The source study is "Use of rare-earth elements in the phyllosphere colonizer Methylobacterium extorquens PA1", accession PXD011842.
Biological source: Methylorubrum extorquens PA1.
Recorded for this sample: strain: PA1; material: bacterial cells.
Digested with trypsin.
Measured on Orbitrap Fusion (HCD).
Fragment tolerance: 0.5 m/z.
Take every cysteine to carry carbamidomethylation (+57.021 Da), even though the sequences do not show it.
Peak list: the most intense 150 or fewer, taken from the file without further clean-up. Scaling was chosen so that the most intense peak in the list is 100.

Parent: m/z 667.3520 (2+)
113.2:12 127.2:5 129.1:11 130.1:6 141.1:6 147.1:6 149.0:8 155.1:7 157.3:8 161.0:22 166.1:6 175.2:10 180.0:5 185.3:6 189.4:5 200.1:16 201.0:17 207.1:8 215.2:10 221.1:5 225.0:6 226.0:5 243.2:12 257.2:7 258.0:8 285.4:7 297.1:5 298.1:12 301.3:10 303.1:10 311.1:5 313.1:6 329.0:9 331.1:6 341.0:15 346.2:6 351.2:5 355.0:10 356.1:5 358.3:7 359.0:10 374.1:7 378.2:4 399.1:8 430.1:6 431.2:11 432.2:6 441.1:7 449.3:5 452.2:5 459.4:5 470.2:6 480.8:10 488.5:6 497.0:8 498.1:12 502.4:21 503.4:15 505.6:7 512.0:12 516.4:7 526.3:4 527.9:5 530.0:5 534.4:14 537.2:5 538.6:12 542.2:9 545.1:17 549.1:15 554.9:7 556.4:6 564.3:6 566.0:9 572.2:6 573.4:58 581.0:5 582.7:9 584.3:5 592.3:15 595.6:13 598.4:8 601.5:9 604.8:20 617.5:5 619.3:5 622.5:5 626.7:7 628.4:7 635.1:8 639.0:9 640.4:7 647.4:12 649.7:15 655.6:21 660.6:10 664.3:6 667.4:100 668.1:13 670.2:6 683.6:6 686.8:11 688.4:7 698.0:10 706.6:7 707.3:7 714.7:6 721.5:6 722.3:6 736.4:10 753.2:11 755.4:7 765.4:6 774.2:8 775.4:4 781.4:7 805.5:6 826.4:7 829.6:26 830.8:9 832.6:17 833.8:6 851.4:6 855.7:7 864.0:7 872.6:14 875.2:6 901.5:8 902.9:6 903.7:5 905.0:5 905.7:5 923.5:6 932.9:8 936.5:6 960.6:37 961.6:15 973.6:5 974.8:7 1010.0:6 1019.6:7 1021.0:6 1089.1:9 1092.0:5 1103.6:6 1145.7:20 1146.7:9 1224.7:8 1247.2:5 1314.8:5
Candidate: GMGGAMDLVAGVKK (near certain)
Elemental formula: C56H100N16O17S2; Calculated mass: 1332.6894 Da; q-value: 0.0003; Neutral mass: 1332.689 Da; Residues the ladder does not order: G1-M2, D7-L8, A10-K13
What each peak is:
129.1: y1-H2O
147.1: y1
161.0: a2
303.1: b4
346.2: a5
502.4: y5
573.4: y12++
601.5: y6
829.6: y8
960.6: y9
961.6: y9 isotope
1145.7: y12
1146.7: y12 isotope